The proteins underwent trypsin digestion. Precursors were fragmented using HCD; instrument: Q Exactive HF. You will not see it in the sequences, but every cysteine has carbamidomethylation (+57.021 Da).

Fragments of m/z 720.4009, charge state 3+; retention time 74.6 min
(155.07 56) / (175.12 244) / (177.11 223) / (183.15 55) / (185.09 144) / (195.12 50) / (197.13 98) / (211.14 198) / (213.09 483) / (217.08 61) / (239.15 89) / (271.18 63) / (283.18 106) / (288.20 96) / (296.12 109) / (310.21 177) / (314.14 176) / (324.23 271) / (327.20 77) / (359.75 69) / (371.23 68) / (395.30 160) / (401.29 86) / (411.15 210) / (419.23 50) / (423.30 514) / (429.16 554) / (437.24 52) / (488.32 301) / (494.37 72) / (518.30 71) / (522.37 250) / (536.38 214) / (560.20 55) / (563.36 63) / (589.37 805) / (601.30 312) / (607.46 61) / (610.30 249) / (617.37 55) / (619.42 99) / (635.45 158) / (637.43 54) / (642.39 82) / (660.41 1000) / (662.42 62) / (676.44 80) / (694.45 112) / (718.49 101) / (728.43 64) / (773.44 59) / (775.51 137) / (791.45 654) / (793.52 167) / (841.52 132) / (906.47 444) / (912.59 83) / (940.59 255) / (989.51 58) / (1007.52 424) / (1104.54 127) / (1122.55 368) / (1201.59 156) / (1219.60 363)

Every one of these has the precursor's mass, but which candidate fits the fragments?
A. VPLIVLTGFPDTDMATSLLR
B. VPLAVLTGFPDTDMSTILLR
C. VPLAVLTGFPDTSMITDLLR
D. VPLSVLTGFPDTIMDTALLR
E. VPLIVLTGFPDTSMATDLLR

Select A (VPLIVLTGFPDTDMATSLLR).

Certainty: 0.99
Assignments: y1 at 175.12, internal PL-CO at 183.15, internal PD-CO at 185.09, b2 at 197.13, internal PL at 211.14, internal PD at 213.09, internal DT at 217.08, y2-NH3 at 271.18, y2 at 288.20, internal PDT-H2O at 296.12, b3 at 310.21, internal PDT at 314.14, internal PLI at 324.23, internal VLTG at 371.23, a4 at 395.30, y3 at 401.29, internal LTGF at 419.23, b4 at 423.30, internal PDTD at 429.16, y4 at 488.32, a5 at 494.37, b5 at 522.37, internal PLIVL at 536.38, internal PDTDM at 560.20, y5 at 589.37, y11-H2O++ at 601.30, a6 at 607.46, y11++ at 610.30, b6 at 635.45, internal PLIVLT at 637.43, y6-H2O at 642.39, y6 at 660.41, b7-H2O at 718.49, y7-H2O at 773.44, b8-H2O at 775.51, y7 at 791.45, b8 at 793.52, y8 at 906.47, a9 at 912.59, b9 at 940.59, y9-H2O at 989.51, y9 at 1007.52, y10-H2O at 1104.54, y10 at 1122.55, y11-H2O at 1201.59, y11 at 1219.60